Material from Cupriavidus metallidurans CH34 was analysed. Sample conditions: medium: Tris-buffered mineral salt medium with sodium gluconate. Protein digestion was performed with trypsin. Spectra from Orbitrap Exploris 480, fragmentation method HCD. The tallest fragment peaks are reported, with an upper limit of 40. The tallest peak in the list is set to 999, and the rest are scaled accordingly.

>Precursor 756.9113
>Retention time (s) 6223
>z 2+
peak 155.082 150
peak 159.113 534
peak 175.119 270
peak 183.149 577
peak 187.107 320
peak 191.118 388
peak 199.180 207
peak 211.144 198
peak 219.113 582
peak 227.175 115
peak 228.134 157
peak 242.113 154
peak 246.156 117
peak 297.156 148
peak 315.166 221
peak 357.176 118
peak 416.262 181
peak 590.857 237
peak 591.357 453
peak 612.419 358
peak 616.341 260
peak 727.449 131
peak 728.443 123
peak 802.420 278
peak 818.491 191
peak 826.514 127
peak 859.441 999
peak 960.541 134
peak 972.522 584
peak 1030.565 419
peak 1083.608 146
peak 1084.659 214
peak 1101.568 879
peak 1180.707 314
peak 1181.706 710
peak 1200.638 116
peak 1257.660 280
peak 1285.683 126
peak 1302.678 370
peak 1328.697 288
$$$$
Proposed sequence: PIGNTPDQFAALIR
Confidence in the match: more likely than not
Measured neutral mass: 1511.808 Da
Peak annotations:
175.12: y1
183.15: a2
211.14: b2
818.49: y7
1030.57: y9
1302.68: y12